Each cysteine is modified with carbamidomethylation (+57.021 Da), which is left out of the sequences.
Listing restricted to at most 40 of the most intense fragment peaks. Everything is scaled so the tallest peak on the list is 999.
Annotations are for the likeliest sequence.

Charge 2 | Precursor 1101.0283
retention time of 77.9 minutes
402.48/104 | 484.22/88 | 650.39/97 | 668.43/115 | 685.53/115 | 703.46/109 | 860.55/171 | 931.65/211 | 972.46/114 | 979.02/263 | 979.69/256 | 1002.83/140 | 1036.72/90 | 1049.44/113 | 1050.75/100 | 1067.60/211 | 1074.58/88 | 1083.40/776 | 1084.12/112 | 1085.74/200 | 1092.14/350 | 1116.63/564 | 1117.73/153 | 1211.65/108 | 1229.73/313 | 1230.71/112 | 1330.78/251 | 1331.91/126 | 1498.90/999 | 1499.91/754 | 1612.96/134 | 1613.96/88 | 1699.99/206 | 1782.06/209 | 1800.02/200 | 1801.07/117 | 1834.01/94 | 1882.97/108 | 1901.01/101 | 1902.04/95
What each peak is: no ion series assigned
Peptide: not identified
Neutral mass: 2200.042 Da

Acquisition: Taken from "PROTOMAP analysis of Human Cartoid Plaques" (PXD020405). Sample source (organism): Homo sapiens. For digestion, trypsin was used. Note that fragmentation was by CID. Fragment m/z values are accurate only to about 0.5.